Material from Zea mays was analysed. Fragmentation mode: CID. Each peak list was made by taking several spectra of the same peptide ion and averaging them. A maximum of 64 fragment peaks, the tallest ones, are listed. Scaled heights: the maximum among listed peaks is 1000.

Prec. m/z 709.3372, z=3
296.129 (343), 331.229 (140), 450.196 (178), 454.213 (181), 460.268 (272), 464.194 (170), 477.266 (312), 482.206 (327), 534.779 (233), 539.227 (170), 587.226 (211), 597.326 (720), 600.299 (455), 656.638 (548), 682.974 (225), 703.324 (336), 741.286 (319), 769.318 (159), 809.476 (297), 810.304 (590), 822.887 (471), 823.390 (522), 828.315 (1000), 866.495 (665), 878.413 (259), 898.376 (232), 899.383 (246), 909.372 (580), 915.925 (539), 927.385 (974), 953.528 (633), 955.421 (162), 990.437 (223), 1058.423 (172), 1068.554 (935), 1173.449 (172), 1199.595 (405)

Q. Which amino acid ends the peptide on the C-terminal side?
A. Lysine (K).

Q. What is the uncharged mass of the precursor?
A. Evaluating 3 × (m/z − 1.00728) gives 2124.990 Da.

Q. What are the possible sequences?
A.
- GTHWGSDSVMDSGVLHEIAK (secure)

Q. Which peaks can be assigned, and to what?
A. 296.129 b3, 331.229 y3, 454.213 a4, 460.268 y4, 464.194 b9(2+), 477.266 y9(2+), 482.206 b4, 534.779 y10(2+), 539.227 b5, 587.226 b11(2+), 597.326 y5, 600.299 y11(2+), 656.638 y18(3+), 703.324 precursor-18(3+), 741.286 b7, 809.476 y7, 810.304 b8-18, 822.887 y16(2+), 823.390 y16(2+)+i, 828.315 b8, 866.495 y8, 898.376 b17(2+), 899.383 a9, 909.372 b9-18, 915.925 y17(2+), 927.385 b9, 953.528 y9, 990.437 b19(2+), 1058.423 b10, 1068.554 y10, 1173.449 b11, 1199.595 y11